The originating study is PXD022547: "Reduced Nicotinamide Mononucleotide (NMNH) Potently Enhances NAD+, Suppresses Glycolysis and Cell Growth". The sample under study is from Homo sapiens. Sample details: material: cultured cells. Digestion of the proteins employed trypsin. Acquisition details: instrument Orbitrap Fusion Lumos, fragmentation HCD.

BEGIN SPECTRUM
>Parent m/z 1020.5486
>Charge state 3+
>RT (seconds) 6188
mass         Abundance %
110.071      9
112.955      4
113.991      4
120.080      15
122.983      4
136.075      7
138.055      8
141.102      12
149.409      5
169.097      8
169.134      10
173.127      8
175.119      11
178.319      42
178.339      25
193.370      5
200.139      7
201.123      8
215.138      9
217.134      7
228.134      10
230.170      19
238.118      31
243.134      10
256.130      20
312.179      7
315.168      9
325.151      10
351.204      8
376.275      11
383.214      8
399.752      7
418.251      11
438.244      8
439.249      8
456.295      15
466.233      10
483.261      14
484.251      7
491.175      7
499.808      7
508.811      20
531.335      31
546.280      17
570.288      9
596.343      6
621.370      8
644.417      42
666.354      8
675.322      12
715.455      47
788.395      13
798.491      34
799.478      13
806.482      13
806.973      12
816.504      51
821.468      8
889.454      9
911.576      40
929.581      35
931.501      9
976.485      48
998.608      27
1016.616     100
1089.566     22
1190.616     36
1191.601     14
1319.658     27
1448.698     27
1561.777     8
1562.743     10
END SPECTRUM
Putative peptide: (tmt)-TSIIATISPASLNLEETLSTLEYAHR (prob. 0.99)
Intensity explained: 70%; Protein: Kinesin-like protein KIF11 (KIF11, P52732); Location: 330-355; Neutral mass: 3058.624 Da; Residues the ladder does not order: T1-S2, P9-N13
Peaks accounted for: y1 (175.119), y2 (312.179), y3 (383.214), y4 (546.280), y5 (675.322), y6 (788.395), y7 (889.454), y8 (976.485), y9 (1089.566), y10 (1190.616), y11 (1319.658), y12 (1448.698), y13 (1561.777), b2 (418.251), b3 (531.335), b4 (644.417), b5 (715.455), b6 (816.504), b7 (929.581), b8 (1016.616), b6-H2O (798.491), b7-H2O (911.576), b8-H2O (998.608), int. PA-CO (141.102), int. PA (169.097), int. SI-CO (173.127), int. LN-CO (200.139), int. SI (201.123), int. TI (215.138), int. LN (228.134), int. SPA-H2O (238.118), int. LE (243.134), int. SPA (256.130), int. SLN (315.168), int. PASLNL (596.343), imm. H (110.071), imm. Y (136.075), cleaved tag (230.170)